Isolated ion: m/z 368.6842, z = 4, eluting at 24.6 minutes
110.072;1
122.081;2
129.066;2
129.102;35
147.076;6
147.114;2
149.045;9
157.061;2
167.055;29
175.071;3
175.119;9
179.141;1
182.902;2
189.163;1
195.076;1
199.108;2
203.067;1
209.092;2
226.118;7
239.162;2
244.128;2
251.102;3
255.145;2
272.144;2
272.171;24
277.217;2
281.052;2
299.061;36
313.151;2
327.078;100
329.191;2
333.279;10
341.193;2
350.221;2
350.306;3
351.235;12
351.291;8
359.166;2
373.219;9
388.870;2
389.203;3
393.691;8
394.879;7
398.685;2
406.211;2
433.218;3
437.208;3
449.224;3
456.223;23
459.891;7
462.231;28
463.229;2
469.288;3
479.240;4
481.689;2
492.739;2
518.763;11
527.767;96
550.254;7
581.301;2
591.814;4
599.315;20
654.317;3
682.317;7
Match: SSDKPSRDPETPR (confidence 99%)
Mods: none
Elemental formula: C59H98N20O24
Theoretical neutral mass: 1470.7063 Da
Mass error: +1.0 ppm
Intensity explained: 46%
Bond coverage: 9 of 12
Organism: Homo sapiens
Order taken from the database: S6-D8, P9-E10
Peak annotations:
- 175.12: y1
- 272.17: y2
- 373.22: y3
- 599.32: y5
- 479.24: y8++
- 527.77: y9++
- 591.81: y10++
- 394.88: y10+++
- 433.22: y11+++
- 462.23: y12+++
- 175.07: b2
- 437.21: b8++
- 550.25: b10++
- 255.15: y2-NH3
- 581.30: y5-H2O
- 518.76: y9-H2O++
- 157.06: b2-H2O
- 147.08: a2
- 341.19: int. PSR
- 359.17: int. SRD
- 456.22: int. PSRD
- 469.29: int. KPSR
- 682.32: int. PSRDPE

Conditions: The sample originates from Homo sapiens. Frag. method: HCD.